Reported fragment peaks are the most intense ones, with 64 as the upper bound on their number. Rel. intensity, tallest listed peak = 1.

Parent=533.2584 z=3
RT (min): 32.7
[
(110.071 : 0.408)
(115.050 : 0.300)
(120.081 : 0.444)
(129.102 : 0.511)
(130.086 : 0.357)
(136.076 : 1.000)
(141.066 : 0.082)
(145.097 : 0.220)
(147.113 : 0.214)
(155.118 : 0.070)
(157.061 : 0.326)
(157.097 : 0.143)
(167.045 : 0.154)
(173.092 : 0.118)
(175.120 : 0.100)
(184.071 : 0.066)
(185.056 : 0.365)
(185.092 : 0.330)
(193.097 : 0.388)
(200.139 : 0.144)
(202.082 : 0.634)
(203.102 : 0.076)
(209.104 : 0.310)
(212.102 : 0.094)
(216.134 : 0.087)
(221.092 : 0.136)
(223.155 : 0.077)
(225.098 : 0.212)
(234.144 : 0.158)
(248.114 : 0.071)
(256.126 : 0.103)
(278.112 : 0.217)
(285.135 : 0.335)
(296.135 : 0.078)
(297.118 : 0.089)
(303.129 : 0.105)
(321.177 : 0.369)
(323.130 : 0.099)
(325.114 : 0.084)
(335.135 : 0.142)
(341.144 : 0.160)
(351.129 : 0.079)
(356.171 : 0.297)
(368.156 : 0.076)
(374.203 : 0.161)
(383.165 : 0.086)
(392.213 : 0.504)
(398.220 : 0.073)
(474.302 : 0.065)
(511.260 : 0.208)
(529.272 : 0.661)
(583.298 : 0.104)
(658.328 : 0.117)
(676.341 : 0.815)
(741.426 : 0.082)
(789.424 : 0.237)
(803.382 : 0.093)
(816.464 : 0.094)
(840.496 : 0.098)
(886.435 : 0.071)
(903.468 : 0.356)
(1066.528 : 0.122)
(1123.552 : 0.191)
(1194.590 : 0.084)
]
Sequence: SNTTAGYNIFHASSK
P(correct): 99%
Mods: none | Elemental formula: C69H104N20O24 | Calculated monoisotopic mass: 1596.7532 Da | Precursor mass error: +0.1 ppm | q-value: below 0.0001 | Protein match: Putative tRNA binding domain protein (BG04_1817, A0A0B6ATY1) | Protein positions: 42-56
Marked peaks: Imm-Y at 136.076, y6+ at 676.341, y5+ at 529.272, b2+ at 202.082, y1-H2O+ at 129.102, y4+ at 392.213, Imm-F at 120.081, Imm-H at 110.071, GY-CO internal at 193.097, y3+ at 321.177, b2-NH3+ at 185.056, y1-NH3+ at 130.086, y8+ at 903.468, FH internal at 285.135, TT-H2O internal at 185.092, HA internal at 209.104, FHA internal at 356.171, y7+ at 789.424, TA-CO internal at 145.097, YN internal at 278.112, y1+ at 147.113, y5-H2O+ at 511.260, y10+ at 1123.552, y4-H2O+ at 374.203, y2+ at 234.144, GYN internal at 335.135, GY internal at 221.092, y9+ at 1066.528, TA internal at 173.092, y6-H2O+ at 658.328, b3+ at 303.129, y2-H2O+ at 216.134, HASS internal at 383.165, y11+ at 1194.590, HAS internal at 296.135, TT internal at 203.102, IFH internal at 398.220, y8-NH3+ at 886.435, b2-H2O+ at 184.071

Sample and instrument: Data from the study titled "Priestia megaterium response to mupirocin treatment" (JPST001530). Material from Priestia megaterium NBRC 15308 = ATCC 14581 was analysed. Experimental condition: strain: NBRC 15308 (ATCC 14581). The digestion used trypsin. MS instrument: Q Exactive.